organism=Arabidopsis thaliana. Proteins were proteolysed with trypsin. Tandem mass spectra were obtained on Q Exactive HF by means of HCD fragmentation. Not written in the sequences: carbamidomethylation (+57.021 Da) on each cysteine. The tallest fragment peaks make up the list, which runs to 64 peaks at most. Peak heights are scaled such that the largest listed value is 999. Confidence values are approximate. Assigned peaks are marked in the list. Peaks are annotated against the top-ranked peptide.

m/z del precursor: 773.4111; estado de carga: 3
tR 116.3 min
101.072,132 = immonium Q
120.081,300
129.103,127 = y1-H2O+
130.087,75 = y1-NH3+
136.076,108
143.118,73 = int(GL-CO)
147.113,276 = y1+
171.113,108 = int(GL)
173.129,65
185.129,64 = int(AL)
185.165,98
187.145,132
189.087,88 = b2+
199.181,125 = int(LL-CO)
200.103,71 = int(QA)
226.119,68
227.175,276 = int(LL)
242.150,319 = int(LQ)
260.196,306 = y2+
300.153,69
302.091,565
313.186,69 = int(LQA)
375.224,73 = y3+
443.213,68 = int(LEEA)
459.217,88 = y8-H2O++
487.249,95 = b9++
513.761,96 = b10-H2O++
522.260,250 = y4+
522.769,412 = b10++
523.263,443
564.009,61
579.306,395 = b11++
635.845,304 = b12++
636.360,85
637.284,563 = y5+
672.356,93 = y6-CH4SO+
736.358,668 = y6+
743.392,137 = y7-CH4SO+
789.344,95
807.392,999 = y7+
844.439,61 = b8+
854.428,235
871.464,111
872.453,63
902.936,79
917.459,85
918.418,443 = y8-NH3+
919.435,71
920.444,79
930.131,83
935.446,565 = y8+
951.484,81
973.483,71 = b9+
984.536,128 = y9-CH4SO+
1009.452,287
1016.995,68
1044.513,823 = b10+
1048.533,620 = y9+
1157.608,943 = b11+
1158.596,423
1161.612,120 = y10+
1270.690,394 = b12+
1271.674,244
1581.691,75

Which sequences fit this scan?
1. STGLDKLEEALLLQAVDM(+15.99)DLK (almost certain)

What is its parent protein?
Translation initiation factor IF-2, mitochondrial (At4g11160, Q67ZW2), residues 368 to 388; it is shared, with other genes numbering 5.

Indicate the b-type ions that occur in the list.
b2, b8, b9, b10, b11 and b12.